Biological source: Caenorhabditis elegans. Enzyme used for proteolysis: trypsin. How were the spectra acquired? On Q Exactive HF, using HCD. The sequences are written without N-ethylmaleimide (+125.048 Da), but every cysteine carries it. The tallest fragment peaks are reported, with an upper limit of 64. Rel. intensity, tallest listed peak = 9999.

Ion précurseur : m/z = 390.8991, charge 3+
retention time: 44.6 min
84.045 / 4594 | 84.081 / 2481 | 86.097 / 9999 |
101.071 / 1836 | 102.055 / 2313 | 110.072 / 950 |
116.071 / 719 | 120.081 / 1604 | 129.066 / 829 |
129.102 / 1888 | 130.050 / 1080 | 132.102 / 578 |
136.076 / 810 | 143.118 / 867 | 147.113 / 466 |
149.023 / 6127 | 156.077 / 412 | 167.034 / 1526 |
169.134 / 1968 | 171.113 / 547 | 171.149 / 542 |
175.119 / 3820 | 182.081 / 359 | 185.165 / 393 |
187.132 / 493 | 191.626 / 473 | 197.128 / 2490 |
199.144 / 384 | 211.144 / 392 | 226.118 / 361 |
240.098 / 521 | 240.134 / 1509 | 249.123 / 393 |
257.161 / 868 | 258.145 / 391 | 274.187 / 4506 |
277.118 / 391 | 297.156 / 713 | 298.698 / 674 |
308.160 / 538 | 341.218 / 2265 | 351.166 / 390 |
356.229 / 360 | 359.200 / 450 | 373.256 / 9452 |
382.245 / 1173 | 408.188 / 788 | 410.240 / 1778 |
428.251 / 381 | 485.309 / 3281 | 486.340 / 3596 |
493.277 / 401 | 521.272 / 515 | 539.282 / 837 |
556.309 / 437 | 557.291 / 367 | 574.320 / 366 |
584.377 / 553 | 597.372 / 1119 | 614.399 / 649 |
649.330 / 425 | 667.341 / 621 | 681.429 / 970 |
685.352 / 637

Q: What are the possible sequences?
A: EKGLEQIVVR (prob. 99%)

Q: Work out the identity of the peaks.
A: 84.045 imm E-H2O, 84.081 imm K-NH3, 86.097 imm L/I, 101.071 imm Q, 102.055 a1, 143.118 int. GL-CO, 171.113 int. GL, 171.149 int. VV-CO, 175.119 y1, 187.132 y3^2+, 199.144 int. VV, 240.134 b2-H2O, 257.161 y2-NH3, 258.145 b2, 274.187 y2, 297.156 b3-H2O, 341.218 int. QIV, 356.229 y3-NH3, 373.256 y3, 410.240 b4-H2O, 428.251 b4, 486.340 y4, 539.282 b5-H2O, 557.291 b5, 597.372 y5-NH3, 614.399 y5, 667.341 b6-H2O, 685.352 b6

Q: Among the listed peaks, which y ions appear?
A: y1, y2, y3, y4 and y5.